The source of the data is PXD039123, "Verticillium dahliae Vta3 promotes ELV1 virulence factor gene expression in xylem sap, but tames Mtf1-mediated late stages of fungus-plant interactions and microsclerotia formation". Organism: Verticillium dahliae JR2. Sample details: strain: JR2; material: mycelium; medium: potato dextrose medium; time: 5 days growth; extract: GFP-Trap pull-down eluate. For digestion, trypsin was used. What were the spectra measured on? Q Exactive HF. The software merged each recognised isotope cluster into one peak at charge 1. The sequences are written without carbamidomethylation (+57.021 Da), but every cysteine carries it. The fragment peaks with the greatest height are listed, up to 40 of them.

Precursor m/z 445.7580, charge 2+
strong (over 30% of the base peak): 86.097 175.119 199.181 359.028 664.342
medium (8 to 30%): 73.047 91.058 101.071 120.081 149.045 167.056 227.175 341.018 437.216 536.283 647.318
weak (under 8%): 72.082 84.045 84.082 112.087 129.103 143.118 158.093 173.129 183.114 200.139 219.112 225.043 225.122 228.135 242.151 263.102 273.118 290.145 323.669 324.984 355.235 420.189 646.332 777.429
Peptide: LLQVFDR, almost certain, 99%
Modifications: none; Theoretical neutral mass: 889.5022 Da; Backbone bonds with an ion: 6 of 6; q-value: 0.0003; Precursor neutral mass: 889.501 Da; Residues the ladder does not order: none
What each peak is:
| m/z | ion |
|---|---|
| 72.08 | imm(V) |
| 84.05 | imm(Q-NH3) |
| 86.10 | imm(L/I) |
| 101.07 | imm(Q) |
| 112.09 | imm(R-NH3) |
| 120.08 | imm(F) |
| 158.09 | y1-NH3 |
| 175.12 | y1 |
| 199.18 | a2 |
| 200.14 | int. QV-CO |
| 227.18 | b2 |
| 228.14 | int. QV |
| 242.15 | int. LQ |
| 263.10 | int. FD |
| 273.12 | y2-NH3 |
| 290.15 | y2 |
| 323.67 | y5-H2O++ |
| 355.24 | b3 |
| 420.19 | y3-NH3 |
| 437.22 | y3 |
| 536.28 | y4 |
| 646.33 | y5-H2O |
| 647.32 | y5-NH3 |
| 664.34 | y5 |
| 777.43 | y6 |